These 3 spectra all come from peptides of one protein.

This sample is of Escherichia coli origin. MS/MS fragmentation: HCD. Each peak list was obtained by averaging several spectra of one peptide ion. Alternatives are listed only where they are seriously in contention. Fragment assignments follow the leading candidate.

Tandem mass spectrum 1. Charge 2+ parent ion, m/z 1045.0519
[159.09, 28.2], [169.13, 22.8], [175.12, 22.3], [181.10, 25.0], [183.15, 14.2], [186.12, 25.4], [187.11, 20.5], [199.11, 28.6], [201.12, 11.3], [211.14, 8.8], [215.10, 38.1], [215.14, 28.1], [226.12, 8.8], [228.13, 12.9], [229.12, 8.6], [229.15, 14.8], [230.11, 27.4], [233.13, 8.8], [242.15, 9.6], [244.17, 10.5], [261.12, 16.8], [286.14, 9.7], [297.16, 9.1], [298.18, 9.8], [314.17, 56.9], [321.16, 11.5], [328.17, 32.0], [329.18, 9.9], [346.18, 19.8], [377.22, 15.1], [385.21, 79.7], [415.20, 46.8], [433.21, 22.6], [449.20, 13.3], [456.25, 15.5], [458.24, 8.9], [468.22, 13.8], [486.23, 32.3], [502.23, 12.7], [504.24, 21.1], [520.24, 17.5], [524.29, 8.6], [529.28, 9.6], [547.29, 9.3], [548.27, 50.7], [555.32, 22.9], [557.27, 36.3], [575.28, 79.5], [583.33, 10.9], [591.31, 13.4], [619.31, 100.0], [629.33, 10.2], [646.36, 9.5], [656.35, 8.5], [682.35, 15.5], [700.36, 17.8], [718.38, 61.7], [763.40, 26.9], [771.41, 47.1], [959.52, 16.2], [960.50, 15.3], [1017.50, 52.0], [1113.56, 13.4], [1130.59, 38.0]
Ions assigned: {"763.40": "y_8", "959.52": "y_10 +PV", "215.10": "b_2 +DV", "314.17": "b_3 +V", "385.21": "b_4 +A", "548.27": "b_5 +Y", "619.31": "b_6 +A", "718.38": "b_7 +V", "1017.50": "b_10 +QNG", "1130.59": "b_11 +I", "242.15": "y_3-H2O", "547.29": "y_6-H2O", "700.36": "b_7-H2O", "1113.56": "b_11-NH3", "187.11": "a_2", "591.31": "a_6", "230.11": "internal SAA", "298.18": "internal VPT", "328.17": "internal PTF-H2O", "329.18": "internal SAAV", "346.18": "internal PTF", "433.21": "internal PTFS", "504.24": "internal PTFSA", "575.28": "internal PTFSAA", "629.33": "internal PVPTFS"}
Peptide call: DVVAYAVQNGIPVPTFSAAVA
Probability correct: 0.99

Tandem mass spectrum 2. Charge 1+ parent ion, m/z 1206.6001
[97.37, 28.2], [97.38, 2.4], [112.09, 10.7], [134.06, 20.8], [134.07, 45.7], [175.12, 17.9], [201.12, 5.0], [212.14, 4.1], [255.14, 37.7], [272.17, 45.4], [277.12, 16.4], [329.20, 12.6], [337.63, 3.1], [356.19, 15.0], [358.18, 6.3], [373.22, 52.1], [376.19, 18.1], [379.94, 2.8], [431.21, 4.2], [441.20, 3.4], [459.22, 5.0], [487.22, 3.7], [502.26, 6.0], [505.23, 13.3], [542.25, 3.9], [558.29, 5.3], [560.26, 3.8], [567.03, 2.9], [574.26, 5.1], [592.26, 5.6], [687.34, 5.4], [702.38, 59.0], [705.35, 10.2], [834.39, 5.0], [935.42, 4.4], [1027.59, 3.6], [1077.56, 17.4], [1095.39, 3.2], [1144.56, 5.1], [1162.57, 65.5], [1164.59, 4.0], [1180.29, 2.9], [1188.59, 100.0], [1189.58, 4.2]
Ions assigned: {"175.12": "y_1 +R", "272.17": "y_2 +P", "373.22": "y_3 +T", "502.26": "y_4 +E", "702.38": "y_6 +SL", "1077.56": "y_9 +FVE", "277.12": "b_2 +EF", "376.19": "b_3 +V", "505.23": "b_4 +E", "592.26": "b_5 +S", "705.35": "b_6 +L", "834.39": "b_7 +E", "935.42": "b_8 +T", "574.26": "b_5-H2O", "687.34": "b_6-H2O", "1188.59": "prec-H2O", "1189.58": "prec-NH3", "201.12": "internal SL", "431.21": "internal SLET", "112.09": "imm. R-NH3"}
Peptide call: EFVESLETPR
Probability correct: 0.99

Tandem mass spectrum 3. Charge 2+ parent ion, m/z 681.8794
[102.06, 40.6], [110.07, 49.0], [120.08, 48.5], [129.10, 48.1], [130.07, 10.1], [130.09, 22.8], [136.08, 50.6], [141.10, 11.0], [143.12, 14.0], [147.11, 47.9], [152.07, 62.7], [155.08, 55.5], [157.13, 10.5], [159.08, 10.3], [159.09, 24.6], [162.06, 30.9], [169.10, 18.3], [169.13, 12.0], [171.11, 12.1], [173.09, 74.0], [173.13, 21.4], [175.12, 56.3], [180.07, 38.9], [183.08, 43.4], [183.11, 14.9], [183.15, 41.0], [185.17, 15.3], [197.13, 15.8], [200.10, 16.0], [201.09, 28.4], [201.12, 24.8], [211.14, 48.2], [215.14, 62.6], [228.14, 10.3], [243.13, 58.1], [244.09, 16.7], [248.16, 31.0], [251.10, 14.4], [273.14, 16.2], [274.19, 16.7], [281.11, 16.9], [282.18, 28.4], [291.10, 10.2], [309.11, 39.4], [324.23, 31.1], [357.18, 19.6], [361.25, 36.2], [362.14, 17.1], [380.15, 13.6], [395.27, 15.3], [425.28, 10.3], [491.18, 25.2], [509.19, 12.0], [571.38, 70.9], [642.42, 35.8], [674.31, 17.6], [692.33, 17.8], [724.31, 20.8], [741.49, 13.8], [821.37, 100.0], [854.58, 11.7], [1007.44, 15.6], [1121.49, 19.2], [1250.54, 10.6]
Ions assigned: {"147.11": "y_1 +K", "248.16": "y_2 +T", "361.25": "y_3 +L", "571.38": "y_5 +PI", "642.42": "y_6 +A", "741.49": "y_7 +V", "854.58": "y_8 +L", "201.09": "b_2 +EA", "380.15": "b_3 +Y(ox)", "509.19": "b_4 +E", "129.10": "y_1-H2O", "130.09": "y_1-NH3", "183.08": "b_2-H2O", "362.14": "b_3-H2O", "491.18": "b_4-H2O", "102.06": "a_1", "173.09": "a_2", "282.18": "internal API", "324.23": "internal PIL", "395.27": "internal APIL", "425.28": "internal PILT", "136.08": "imm. Y"}
Peptide call: EAY(ox)ELVAPILTK
Probability correct: 0.99

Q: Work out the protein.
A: 6-phosphogluconate dehydrogenase, decarboxylating (gnd, P00350).

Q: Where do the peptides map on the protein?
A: EFVESLETPR (59-68), EAYELVAPILTK (147-158), DVVAYAVQNGIPVPTFSAAVA (406-426).

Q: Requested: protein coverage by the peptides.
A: Of the 468 residues in the protein, the peptides cover 43, or 9%.